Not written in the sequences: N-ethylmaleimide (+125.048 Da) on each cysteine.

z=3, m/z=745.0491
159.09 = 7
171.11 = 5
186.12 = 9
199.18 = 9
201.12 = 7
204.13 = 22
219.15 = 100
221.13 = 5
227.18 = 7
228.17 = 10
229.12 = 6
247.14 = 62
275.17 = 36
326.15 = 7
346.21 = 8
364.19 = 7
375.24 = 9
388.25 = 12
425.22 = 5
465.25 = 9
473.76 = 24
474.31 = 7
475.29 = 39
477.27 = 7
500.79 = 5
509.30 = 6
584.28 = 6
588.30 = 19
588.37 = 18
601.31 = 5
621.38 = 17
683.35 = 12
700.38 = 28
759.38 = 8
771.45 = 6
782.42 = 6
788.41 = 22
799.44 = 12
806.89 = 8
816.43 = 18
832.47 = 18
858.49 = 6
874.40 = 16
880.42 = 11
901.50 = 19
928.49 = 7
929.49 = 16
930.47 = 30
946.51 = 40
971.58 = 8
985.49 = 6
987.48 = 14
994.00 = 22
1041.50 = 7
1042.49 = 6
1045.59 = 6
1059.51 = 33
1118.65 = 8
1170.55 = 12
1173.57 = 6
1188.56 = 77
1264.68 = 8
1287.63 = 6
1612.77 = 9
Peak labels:
y2	204.13
y3	275.17
y4	388.25
y5	475.29
y6	588.37
y7	816.43
y8	930.47
y9	1059.51
y10	1188.56
y11	1287.63
y14	1612.77
y14 2+	806.89
y15 2+	880.42
y17 2+	994.00
b2	247.14
b3	346.21
b4	474.31
b5	621.38
b7	832.47
b8	946.51
b8 2+	473.76
b9	1045.59
y2-H2O	186.12
y9-H2O	1041.50
y9-NH3	1042.49
y10-H2O	1170.55
y17-NH3 2+	985.49
b8-NH3	929.49
b8-NH3 2+	465.25
a2	219.15
int IS	201.12
int VK	228.17
int VE	229.12
int PNN	326.15
int VKF	375.24
int PNNV	425.22
First choice: FVVKFPNNVEENCISIAGK 99%
Modifications: only the fixed ones; Theoretical neutral mass: 2232.1249 Da; Precursor neutral mass: 2232.125 Da; Stretches of unproven order: F1-V2, P6-N7, G18-K19
Probably co-isolated: LLSYLISIPSDAAK [z=2] - b2 227.18, b4 477.27, y6 588.30, y8 788.41, y9 901.50, y12 1264.68

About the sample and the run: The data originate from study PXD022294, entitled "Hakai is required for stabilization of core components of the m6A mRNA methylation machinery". The sample derives from Drosophila melanogaster. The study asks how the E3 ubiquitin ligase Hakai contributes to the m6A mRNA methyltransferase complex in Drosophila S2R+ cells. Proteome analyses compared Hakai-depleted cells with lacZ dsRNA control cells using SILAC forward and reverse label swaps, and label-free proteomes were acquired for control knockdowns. Experimental condition: strain: S2R+; material: cells; genotype: control knockdown (lacZ dsRNA). Protease for the digest: trypsin. Fragmentation by HCD; spectra measured on Q Exactive Plus.